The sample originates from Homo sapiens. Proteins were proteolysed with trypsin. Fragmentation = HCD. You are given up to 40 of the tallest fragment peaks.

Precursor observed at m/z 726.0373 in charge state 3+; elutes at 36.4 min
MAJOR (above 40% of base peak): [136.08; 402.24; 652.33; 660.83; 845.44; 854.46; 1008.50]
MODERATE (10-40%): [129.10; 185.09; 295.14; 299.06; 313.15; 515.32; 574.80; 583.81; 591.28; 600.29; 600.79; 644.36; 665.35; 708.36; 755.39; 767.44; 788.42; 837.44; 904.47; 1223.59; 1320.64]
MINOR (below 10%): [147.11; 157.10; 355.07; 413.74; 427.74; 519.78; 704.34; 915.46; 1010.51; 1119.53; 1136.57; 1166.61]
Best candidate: [+42.0106]-IKEEQVSPSQYGGSELPSAK
Match confidence: probable, 85%
Modifications: acetylation on the N-terminus | Molecular formula: C94H150N24O35 | Intensity explained: 62% | Backbone bonds with an ion: 11 of 19 | Source protein: Zinc finger and BTB domain-containing protein 46 (ZBTB46, Q86UZ6) | Protein's organism: Homo sapiens | Order taken from the database: I1-V6, G13-S14, P17-A19
Labelled peaks:
y1-H2O 129.10
immonium Y 136.08
y1 147.11
int(SP-CO) 157.10
int(SP) 185.09
int(PSQ-H2O) 295.14
int(PSQ) 313.15
y4 402.24
y5 515.32
y6 644.36
b5-H2O 652.33
y13 2+ 660.83
y14 2+ 704.34
y8 788.42
y9 845.44
y10 1008.50
y11-NH3 1119.53
y11 1136.57
y12 1223.59
y13 1320.64